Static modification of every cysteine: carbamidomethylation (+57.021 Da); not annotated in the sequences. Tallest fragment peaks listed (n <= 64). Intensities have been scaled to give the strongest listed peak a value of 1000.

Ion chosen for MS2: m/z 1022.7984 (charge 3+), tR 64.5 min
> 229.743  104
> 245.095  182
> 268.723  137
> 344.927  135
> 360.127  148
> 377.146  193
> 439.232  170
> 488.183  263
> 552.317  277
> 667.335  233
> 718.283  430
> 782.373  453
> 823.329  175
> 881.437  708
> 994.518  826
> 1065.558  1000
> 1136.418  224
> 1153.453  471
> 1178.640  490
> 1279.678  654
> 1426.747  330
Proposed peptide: AVYDNM(ox)NEAEPM(ox)DQFTLAIVDDLTYR [good, 90%]
PTMs: oxidation on M6 and oxidation on M12
Chemical formula: C132H200N32O48S2
Precursor error: +3.2 ppm
Cleavages seen: 11 of 25
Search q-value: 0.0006
Protein's organism: Pseudoramibacter alactolyticus
Measured neutral mass: 3065.373 Da
Fragment ions: 245.095 [int(PM(ox))], 439.232 [y3], 488.183 [int(PM(ox)DQ)], 552.317 [y4], 667.335 [y5], 782.373 [y6], 881.437 [y7], 994.518 [y8], 1065.558 [y9], 1136.418 [b10-NH3], 1153.453 [b10], 1178.640 [y10], 1279.678 [y11], 1426.747 [y12]

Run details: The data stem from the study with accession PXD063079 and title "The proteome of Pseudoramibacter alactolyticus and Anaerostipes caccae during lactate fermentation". Species listed for the study: Anaerostipes caccae and Pseudoramibacter alactolyticus. Experimental condition: material: cells; time: mid-exponential phase. Enzyme used for proteolysis: trypsin. MS/MS on Q Exactive, fragmentation by HCD.